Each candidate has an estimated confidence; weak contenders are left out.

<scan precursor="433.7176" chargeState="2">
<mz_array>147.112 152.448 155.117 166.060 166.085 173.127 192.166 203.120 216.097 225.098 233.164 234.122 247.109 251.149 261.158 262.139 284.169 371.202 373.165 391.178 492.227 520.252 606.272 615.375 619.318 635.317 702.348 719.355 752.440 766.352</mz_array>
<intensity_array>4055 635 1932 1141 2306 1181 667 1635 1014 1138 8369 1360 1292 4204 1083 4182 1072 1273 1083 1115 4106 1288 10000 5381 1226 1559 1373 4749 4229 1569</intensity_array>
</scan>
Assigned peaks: y1 +K 147.112 | y2 +D 262.139 | y3 +E 391.178 | y4 +T 492.227 | y5 +N 606.272 | y6 +L 719.355 | b2 +FL 261.158 | y3-H2O 373.165 | a2 233.164 | NT internal 216.097
Best hit: FLNTEDK - confident
Formula: C38H59N9O14; Precursor mass error: +2.9 ppm; Intensity explained: 52%; Backbone bonds with an ion: 6 of 6; Taxon: Homo sapiens; Termini: one end was not made by the enzyme

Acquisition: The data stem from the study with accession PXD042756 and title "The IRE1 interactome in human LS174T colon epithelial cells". The sample originates from Homo sapiens. Protease used: trypsin. These spectra were measured on Q Exactive. The software merged each recognised isotope cluster into one peak at charge 1.